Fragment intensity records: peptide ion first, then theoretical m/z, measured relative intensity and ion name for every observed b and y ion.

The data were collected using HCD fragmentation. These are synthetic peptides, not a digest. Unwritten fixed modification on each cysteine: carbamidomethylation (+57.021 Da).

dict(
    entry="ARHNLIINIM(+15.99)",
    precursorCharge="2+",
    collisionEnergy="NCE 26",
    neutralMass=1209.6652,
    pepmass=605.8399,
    peaks=[(166.0532,51,"y1"),(279.1373,49,"y2"),(296.6693,4,"b5 2+"),(353.2114,9,"b6 2+"),(365.2044,4,"b3"),(393.1802,30,"y3"),(409.7534,13,"b7 2+"),(466.7749,100,"b8 2+"),(479.2473,5,"b4"),(506.2643,23,"y4"),(523.3169,43,"b9 2+"),(592.3314,21,"b5"),(619.3484,6,"y5"),(705.4155,54,"b6"),(732.4324,1,"y6"),(818.4995,64,"b7"),(846.4753,1,"y7"),(932.5425,62,"b8"),(983.5342,2,"y8"),(1045.6265,32,"b9")]
)

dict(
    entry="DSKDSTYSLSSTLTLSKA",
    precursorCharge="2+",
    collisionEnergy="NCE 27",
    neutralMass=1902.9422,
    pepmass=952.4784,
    peaks=[(218.1499,44,"y2"),(305.1819,53,"y3"),(331.1612,18,"b3"),(418.2660,26,"y4"),(446.1881,53,"b4"),(519.3137,39,"y5"),(533.2202,22,"b5"),(542.7433,4,"b10 2+"),(632.3978,12,"y6"),(634.2679,20,"b6"),(733.4454,12,"y7"),(743.8490,8,"b14 2+"),(797.3312,26,"b7"),(820.4775,21,"y8"),(843.9070,6,"b16 2+"),(851.4489,43,"y16 2+"),(884.3632,14,"b8"),(894.9649,100,"y17 2+"),(907.5095,68,"y9"),(907.9545,14,"b17 2+"),(997.4473,20,"b9"),(1020.5936,27,"y10"),(1084.4794,11,"b10"),(1107.6256,65,"y11"),(1171.5114,5,"b11"),(1270.6890,36,"y12"),(1272.5590,7,"b12"),(1371.7366,14,"y13"),(1385.6431,5,"b13"),(1458.7687,8,"y14")]
)

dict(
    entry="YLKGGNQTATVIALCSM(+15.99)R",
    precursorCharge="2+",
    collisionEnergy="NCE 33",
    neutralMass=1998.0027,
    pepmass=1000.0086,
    peaks=[(175.1190,7,"y1"),(277.1547,10,"b2"),(405.2496,7,"b3"),(409.1864,7,"y3"),(462.2711,19,"b4"),(519.2925,10,"b5"),(569.2170,21,"y4"),(633.3355,12,"b6"),(682.3011,12,"y5"),(753.3382,52,"y6"),(761.3940,10,"b7"),(861.9349,100,"y16 2+"),(862.4418,67,"b8"),(866.4222,39,"y7"),(918.4769,10,"y17 2+"),(933.4789,10,"b9"),(965.4907,12,"y8"),(1066.5383,37,"y9"),(1133.5950,9,"b11"),(1137.5754,36,"y10"),(1238.6232,30,"y11"),(1246.6790,18,"b12"),(1366.6818,12,"y12"),(1594.7676,28,"y15")]
)

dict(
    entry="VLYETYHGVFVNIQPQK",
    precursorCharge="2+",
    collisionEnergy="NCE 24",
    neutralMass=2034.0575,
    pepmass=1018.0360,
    peaks=[(147.1128,1,"y1"),(275.1714,1,"y2"),(372.2242,100,"y3"),(376.2231,2,"b3"),(500.2827,14,"y4"),(505.2657,3,"b4"),(606.3134,7,"b5"),(613.3668,3,"y5"),(633.8513,5,"y11 2+"),(715.3830,2,"y12 2+"),(727.4097,23,"y6"),(765.9068,9,"y13 2+"),(768.3983,3,"b13 2+"),(769.3767,8,"b6"),(826.4781,9,"y7"),(830.4281,8,"y14 2+"),(906.4356,31,"b7"),(911.9598,22,"y15 2+"),(963.4570,7,"b8"),(968.5018,2,"y16 2+"),(973.5466,21,"y8"),(1062.5255,21,"b9"),(1072.6150,8,"y9"),(1129.6365,40,"y10"),(1209.5939,9,"b10"),(1266.6953,24,"y11"),(1308.6624,18,"b11"),(1429.7587,7,"y12"),(1535.7893,11,"b13"),(1663.8479,32,"b14")]
)

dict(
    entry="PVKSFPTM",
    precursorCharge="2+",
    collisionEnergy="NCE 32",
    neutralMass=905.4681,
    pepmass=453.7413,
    peaks=[(150.0583,100,"y1"),(197.1284,47,"b2"),(251.1060,51,"y2"),(280.1656,3,"b5 2+"),(325.2234,25,"b3"),(328.6920,10,"b6 2+"),(348.1588,78,"y3"),(379.2158,12,"b7 2+"),(412.2554,23,"b4"),(495.2272,13,"y4"),(559.3239,38,"b5"),(582.2592,2,"y5"),(656.3766,6,"b6"),(710.3542,45,"y6"),(757.4243,9,"b7"),(809.4226,30,"y7")]
)

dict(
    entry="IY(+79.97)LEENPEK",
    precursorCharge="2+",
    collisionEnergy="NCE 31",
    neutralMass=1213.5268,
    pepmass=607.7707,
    peaks=[(147.1128,26,"y1"),(276.1554,2,"y2"),(357.1210,100,"b2"),(373.2082,53,"y3"),(470.2051,24,"b3"),(487.2511,21,"y4"),(551.2286,4,"y8 2+"),(599.2477,20,"b4"),(616.2937,19,"y5"),(728.2902,7,"b5"),(745.3363,35,"y6"),(842.3332,13,"b6"),(858.4203,89,"y7"),(1101.4500,58,"y8")]
)

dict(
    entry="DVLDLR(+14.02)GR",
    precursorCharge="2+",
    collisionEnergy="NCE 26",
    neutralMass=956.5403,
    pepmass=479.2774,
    peaks=[(175.1190,3,"y1"),(215.1026,14,"b2"),(232.1404,3,"y2"),(258.1743,95,"y4 2+"),(315.6877,4,"y5 2+"),(328.1867,2,"b3"),(363.7109,3,"b6 2+"),(372.2298,10,"y6 2+"),(421.7640,100,"y7 2+"),(443.2137,3,"b4"),(515.3412,3,"y4"),(630.3682,4,"y5"),(726.4145,14,"b6"),(743.4523,2,"y6"),(783.4359,2,"b7")]
)

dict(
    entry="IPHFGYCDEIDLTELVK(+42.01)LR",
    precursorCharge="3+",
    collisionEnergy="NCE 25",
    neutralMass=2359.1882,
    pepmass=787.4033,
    peaks=[(175.1190,17,"y1"),(279.1921,2,"y4 2+"),(288.2030,28,"y2"),(335.7342,3,"y5 2+"),(450.7793,8,"y7 2+"),(458.3085,62,"y3"),(495.7105,3,"b8 2+"),(507.3213,3,"y8 2+"),(557.3770,100,"y4"),(560.2318,25,"b9 2+"),(616.7739,13,"b10 2+"),(670.4610,74,"y5"),(674.2874,80,"b11 2+"),(799.5036,84,"y6"),(845.8745,40,"b14 2+"),(875.3868,3,"b7"),(900.5513,88,"y7"),(902.4166,11,"b15 2+"),(990.4138,7,"b8"),(1013.6354,20,"y8"),(1037.0035,3,"b17 2+"),(1119.4564,38,"b9"),(1128.6624,38,"y9"),(1232.5405,17,"b10"),(1347.5674,23,"b11"),(1460.6515,15,"b12")]
)

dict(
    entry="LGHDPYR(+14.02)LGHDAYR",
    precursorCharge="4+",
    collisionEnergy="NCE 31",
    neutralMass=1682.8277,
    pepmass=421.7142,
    peaks=[(171.1128,5,"b2"),(175.1190,11,"y1"),(308.1717,5,"b3"),(331.1562,5,"y5 2+"),(338.1823,10,"y2"),(359.6670,1,"y6 2+"),(409.2194,26,"y3"),(416.2090,1,"y7 2+"),(421.2194,100,"y10 3+"),(423.1987,7,"b4"),(427.2194,11,"b7 2+"),(459.5617,7,"y11 3+"),(501.2674,4,"y8 2+"),(505.2480,11,"y12 3+"),(512.2722,5,"b9 2+"),(524.2463,33,"y4"),(582.7991,11,"y9 2+"),(631.3254,75,"y10 2+"),(661.3052,2,"y5"),(688.8389,19,"y11 2+"),(718.3267,4,"y6"),(831.4108,4,"y7"),(853.4315,8,"b7")]
)

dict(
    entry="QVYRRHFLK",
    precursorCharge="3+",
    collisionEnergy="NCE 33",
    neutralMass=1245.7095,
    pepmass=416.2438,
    peaks=[(147.1128,100,"y1"),(260.1969,24,"y2"),(352.2036,26,"b5 2+"),(420.7330,41,"b6 2+"),(494.2672,48,"b7 2+"),(510.2985,37,"y7 2+"),(550.8093,70,"b8 2+"),(559.8327,80,"y8 2+"),(703.3998,15,"b5")]
)

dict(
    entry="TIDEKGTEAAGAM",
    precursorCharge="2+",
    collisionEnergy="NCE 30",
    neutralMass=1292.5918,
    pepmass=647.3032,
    peaks=[(150.0583,100,"y1"),(215.1390,43,"b2"),(221.0954,35,"y2"),(278.1169,12,"y3"),(330.1660,7,"b3"),(349.1540,8,"y4"),(437.7113,4,"b8 2+"),(459.2086,7,"b4"),(473.2298,16,"b9 2+"),(508.7484,10,"b10 2+"),(537.2591,18,"b11 2+"),(644.3250,9,"b6"),(707.3029,8,"y8"),(745.3727,7,"b7"),(835.3978,5,"y9"),(874.4153,11,"b8"),(945.4524,17,"b9"),(964.4404,15,"y10"),(1016.4895,13,"b10"),(1073.5110,24,"b11"),(1079.4674,46,"y11"),(1144.5481,11,"b12")]
)

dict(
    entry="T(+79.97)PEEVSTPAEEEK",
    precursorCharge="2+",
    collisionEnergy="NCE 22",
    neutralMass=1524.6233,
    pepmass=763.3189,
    peaks=[(147.1128,6,"y1"),(276.1554,9,"y2"),(279.0740,13,"b2"),(405.1980,10,"y3"),(408.1166,12,"b3"),(537.1592,30,"b4"),(624.2855,16,"y11 2+"),(636.2277,42,"b5"),(672.8119,51,"y12 2+"),(702.3304,71,"y6"),(723.2597,8,"b6"),(803.3781,35,"y7"),(824.3074,6,"b7"),(890.4102,100,"y8"),(989.4786,55,"y9"),(1118.5211,41,"y10"),(1121.4398,4,"b10"),(1247.5637,8,"y11"),(1344.6166,7,"y12")]
)